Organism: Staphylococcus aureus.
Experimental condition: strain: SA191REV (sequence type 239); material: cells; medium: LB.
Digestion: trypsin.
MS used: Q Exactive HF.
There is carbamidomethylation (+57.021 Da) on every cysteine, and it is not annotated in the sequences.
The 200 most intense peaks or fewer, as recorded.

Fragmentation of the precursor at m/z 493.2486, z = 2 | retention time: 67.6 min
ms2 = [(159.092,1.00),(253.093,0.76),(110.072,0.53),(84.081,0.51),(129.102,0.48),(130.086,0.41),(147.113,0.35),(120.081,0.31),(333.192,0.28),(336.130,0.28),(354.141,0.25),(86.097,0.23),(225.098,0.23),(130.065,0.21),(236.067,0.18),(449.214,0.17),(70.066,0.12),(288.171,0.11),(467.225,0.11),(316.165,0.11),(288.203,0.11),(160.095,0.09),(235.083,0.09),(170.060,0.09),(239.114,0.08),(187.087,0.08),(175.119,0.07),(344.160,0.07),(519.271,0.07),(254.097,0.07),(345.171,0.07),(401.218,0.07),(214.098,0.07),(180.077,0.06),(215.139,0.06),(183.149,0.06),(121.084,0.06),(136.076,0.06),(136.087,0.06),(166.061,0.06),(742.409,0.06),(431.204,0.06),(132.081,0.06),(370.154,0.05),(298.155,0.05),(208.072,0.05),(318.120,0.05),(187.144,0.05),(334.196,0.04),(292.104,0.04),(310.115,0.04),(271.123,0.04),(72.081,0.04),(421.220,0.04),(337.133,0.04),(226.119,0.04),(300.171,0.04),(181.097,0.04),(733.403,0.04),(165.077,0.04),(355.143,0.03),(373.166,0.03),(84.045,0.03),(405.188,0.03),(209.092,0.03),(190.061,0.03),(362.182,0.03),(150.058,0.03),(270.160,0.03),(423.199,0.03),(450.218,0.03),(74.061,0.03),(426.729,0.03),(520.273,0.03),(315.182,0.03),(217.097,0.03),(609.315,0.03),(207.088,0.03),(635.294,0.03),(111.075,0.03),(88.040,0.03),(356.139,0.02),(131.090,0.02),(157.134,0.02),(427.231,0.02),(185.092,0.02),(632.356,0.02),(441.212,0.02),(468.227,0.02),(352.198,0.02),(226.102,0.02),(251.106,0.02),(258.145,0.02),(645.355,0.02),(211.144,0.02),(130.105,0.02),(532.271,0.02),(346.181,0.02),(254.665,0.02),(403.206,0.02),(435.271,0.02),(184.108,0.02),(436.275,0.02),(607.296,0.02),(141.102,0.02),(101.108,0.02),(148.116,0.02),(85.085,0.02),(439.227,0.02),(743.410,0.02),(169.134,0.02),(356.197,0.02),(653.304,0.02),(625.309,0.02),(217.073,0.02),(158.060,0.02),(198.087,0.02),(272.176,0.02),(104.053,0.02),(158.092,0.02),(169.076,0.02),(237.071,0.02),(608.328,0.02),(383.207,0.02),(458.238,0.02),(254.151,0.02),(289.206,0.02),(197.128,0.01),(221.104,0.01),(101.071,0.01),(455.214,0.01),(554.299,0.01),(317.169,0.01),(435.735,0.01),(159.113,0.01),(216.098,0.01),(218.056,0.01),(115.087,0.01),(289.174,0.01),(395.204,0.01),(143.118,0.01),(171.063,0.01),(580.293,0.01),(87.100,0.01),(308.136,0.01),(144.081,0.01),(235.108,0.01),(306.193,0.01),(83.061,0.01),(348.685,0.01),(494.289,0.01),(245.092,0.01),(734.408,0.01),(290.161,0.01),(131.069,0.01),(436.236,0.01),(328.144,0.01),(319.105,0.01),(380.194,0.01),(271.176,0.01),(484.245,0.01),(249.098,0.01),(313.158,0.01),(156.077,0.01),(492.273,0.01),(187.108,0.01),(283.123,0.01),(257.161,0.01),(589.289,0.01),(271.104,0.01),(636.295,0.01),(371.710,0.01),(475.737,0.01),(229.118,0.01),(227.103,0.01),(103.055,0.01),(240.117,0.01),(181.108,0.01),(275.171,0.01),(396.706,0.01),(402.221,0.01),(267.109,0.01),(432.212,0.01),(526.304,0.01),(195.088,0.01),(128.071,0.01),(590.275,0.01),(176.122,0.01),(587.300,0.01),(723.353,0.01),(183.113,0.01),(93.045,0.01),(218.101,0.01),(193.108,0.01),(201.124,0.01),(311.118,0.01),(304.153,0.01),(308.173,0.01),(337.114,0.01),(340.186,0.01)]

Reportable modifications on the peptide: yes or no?
No, nothing to report.

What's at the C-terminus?
K (lysine).

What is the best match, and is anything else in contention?
DHTLWWK, 99%

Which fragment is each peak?
74.06 Imm-T | 84.08 Imm-K-NH3 | 85.09 Imm-K-NH3 iso1 | 86.10 Imm-L/I | 87.10 Imm-L/I iso1 | 88.04 a1 | 101.11 Imm-K | 110.07 Imm-H | 111.08 Imm-H iso1 | 129.10 y1-H2O | 130.09 y1-NH3 | 130.11 y1-H2O iso1 | 131.09 y1-NH3 iso1 | 147.11 y1 | 148.12 y1 iso1 | 159.09 Imm-W | 160.10 Imm-W iso1 | 187.14 TL-CO internal | 197.13 TL-H2O internal | 215.14 TL internal | 221.10 HT-H2O internal | 225.10 a2 | 226.10 a2 iso1 | 235.08 b2-H2O | 239.11 HT internal | 240.12 HT internal iso1 | 253.09 b2 | 254.10 b2 iso1 | 272.18 LW-CO internal | 300.17 LW internal | 315.18 y2-H2O | 316.17 y2-NH3 | 317.17 y2-NH3 iso1 | 333.19 y2 | 334.20 y2 iso1 | 336.13 b3-H2O | 337.13 b3-H2O iso1 | 345.17 WW-CO internal | 352.20 HTL internal | 354.14 b3 | 355.14 b3 iso1 | 373.17 WW internal | 383.21 TLW-H2O internal | 401.22 TLW internal | 402.22 TLW internal iso1 | 426.73 y6-H2O++ | 427.23 y6-H2O++ iso1 | 435.74 y6++ | 436.24 y6++ iso1 | 439.23 a4 | 449.21 b4-H2O | 450.22 b4-H2O iso1 | 467.23 b4 | 468.23 b4 iso1 | 484.25 precursor-H2O++ | 519.27 y3 | 520.27 y3 iso1 | 587.30 TLWW internal | 625.31 a5 | 632.36 y4 | 635.29 b5-H2O | 636.30 b5-H2O iso1 | 653.30 b5 | 733.40 y5 | 734.41 y5 iso1

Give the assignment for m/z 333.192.
At m/z 333.192 the ion is y2, which denotes the last 2 residues (WK), charge 1+.